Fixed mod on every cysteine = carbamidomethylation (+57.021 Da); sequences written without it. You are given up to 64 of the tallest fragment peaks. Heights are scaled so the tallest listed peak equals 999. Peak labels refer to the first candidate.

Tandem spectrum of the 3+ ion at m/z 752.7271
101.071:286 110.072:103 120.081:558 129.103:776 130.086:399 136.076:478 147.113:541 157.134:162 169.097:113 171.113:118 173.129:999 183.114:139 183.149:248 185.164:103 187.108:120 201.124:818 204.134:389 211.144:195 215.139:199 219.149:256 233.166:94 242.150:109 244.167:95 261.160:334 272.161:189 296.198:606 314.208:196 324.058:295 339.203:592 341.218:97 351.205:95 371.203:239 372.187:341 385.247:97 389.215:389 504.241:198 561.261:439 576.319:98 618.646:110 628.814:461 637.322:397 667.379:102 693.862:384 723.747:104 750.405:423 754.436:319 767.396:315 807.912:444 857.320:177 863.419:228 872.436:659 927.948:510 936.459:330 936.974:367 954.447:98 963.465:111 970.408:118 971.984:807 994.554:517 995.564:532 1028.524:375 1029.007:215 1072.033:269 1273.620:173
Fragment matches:
101.071: imm. Q
129.103: y1-H2O
130.086: y1-NH3
147.113: y1
171.113: int(IG)
173.129: a2
183.114: b2-H2O
201.124: b2
242.150: int(QI)
261.160: y2
272.161: int(SLA)
296.198: b3-H2O
314.208: b3
371.203: y3-H2O
372.187: y3-NH3
385.247: b4
389.215: y3
504.241: y4
561.261: y5
628.814: y11-NH3++
637.322: y11++
693.862: y12++
750.405: y13++
807.912: y14++
863.419: y15-H2O++
872.436: y15++
927.948: y16-NH3++
936.459: y16++
963.465: y17-NH3++
971.984: y17++
1028.524: y18++
1072.033: y19++
1273.620: y11
Interpretation: LSLAQEDLISNRNQIGN[+0.9840]QNK
Confidence in the match: firm, 98%
PTMs: deamidation on N17; Precursor mass error: +3.9 ppm; Share of listed intensity explained: 64%; Cleavages seen: 14 of 19; Protein match: Early endosome antigen 1 (EEA1, Q15075); Protein's organism: Homo sapiens; Precursor neutral mass: 2255.159 Da

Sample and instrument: The analysed material came from Homo sapiens. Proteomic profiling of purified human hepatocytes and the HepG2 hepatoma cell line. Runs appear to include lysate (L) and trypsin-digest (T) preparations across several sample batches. Conditions of this sample: method: Q Exactive, LC-MS/MS. The digesting enzyme was trypsin. Fragmentation | HCD.